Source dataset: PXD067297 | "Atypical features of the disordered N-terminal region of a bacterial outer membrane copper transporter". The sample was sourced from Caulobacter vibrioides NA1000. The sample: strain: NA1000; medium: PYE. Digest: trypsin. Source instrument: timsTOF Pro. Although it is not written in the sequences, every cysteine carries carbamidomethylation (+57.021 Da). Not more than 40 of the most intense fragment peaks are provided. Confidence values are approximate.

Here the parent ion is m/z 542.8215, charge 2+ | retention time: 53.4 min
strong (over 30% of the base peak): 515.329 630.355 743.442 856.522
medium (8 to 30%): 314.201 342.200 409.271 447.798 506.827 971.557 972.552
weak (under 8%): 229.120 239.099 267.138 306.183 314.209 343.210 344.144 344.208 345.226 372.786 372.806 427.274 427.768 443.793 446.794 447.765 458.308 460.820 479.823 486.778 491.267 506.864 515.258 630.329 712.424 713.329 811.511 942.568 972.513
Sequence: LDLLDGLIGR - 99%
Molecular formula: C48H85N13O15
Calculated monoisotopic mass: 1083.6288 Da
Mass error: -0.3 ppm
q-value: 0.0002
Source protein: Metallophosphatase family protein (CCNA_00167, A0A0H3C3X6)
Species: Caulobacter vibrioides
Residues the ladder does not order: I8-R10
Interpreted peaks: b2+ (229.120), a3+ (314.209), b3+ (342.200), y3+ (345.226), y4+ (458.308), y5+ (515.329), y6+ (630.355), y7+ (743.442), y8+ (856.522), y9+ (971.557)